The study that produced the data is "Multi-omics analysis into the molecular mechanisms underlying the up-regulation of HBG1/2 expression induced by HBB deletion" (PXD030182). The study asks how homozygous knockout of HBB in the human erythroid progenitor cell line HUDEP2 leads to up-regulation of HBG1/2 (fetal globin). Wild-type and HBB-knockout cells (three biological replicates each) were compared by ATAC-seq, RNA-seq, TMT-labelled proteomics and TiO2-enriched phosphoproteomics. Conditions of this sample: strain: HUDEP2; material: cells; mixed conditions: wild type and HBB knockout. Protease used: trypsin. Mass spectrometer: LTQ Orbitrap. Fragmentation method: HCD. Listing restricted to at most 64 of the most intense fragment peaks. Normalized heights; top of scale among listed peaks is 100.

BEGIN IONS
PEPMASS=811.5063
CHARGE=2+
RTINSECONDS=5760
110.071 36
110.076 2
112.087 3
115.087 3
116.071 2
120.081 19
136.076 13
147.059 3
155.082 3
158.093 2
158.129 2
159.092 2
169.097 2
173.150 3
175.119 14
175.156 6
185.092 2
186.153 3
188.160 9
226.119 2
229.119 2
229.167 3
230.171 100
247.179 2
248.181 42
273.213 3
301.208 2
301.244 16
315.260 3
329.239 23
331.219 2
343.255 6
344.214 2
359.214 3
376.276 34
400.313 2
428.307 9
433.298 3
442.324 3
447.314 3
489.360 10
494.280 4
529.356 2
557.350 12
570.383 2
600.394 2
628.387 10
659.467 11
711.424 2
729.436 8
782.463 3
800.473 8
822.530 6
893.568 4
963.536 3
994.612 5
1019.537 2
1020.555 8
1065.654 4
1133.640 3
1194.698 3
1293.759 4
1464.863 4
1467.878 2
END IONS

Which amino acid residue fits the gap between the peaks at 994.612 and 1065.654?
Observed 71.042, residue mass 71.037, matched to alanine (A).

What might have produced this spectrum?
[TMT6plex]-VVEATAYGLIK[TMT6plex] (confidence 0.90)

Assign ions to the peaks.
136.076 (imm. Y); 230.171 (intact tag); 301.244 (a1); 329.239 (b1); 376.276 (y1); 400.313 (a2); 428.307 (b2); 489.360 (y2); 529.356 (a3); 557.350 (b3); 600.394 (a4); 628.387 (b4); 659.467 (y4); 711.424 (b5-H2O); 729.436 (b5); 782.463 (b6-H2O); 800.473 (b6); 822.530 (y5); 893.568 (y6); 963.536 (b7); 994.612 (y7); 1020.555 (b8); 1065.654 (y8); 1133.640 (b9); 1194.698 (y9); 1293.759 (y10)

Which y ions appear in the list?
y1, y2, y4, y5, y6, y7, y8, y9 and y10.

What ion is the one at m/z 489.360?
The m/z 489.360 peak is y2, meaning the last 2 residues (IK), charge 1+.